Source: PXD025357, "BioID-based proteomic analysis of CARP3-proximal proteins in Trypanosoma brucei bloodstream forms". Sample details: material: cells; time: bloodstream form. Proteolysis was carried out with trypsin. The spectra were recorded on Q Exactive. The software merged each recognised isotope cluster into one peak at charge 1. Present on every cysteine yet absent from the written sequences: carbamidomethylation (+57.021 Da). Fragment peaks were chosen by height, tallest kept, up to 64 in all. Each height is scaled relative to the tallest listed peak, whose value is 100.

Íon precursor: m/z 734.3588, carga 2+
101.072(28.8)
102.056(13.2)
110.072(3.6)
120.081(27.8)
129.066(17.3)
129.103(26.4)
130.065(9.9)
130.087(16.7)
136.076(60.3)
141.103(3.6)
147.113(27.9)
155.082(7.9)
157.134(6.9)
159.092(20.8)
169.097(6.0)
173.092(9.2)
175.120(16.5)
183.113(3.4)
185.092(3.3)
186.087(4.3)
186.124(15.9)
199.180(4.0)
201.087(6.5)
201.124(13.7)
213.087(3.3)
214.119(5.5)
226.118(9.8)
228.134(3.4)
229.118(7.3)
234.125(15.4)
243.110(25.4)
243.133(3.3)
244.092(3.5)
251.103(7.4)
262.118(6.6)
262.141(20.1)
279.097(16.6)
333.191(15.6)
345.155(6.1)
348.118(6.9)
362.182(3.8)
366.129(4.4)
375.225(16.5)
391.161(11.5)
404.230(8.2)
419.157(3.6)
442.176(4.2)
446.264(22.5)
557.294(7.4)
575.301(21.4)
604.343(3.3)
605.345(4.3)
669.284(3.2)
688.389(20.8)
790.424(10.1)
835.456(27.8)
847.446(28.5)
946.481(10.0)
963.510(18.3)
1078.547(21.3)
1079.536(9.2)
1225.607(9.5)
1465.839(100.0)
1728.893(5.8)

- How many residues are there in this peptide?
  The peptide has 13 residues.

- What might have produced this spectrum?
  - GANFDQFIEAIDK (confidence 0.99)

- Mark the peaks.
  a2 at 101.072 | immonium E at 102.056 | immonium F at 120.081 | b2 at 129.066 | y1-18 at 129.103 | y1-17 at 130.087 | y1 at 147.113 | b3 at 243.110 | y2 at 262.141 | y3 at 375.225 | FDQ internal at 391.161 | y4 at 446.264 | y5-18 at 557.294 | y5 at 575.301 | y6 at 688.389 | y7 at 835.456 | y8-17 at 946.481 | y8 at 963.510 | y9 at 1078.547 | y10 at 1225.607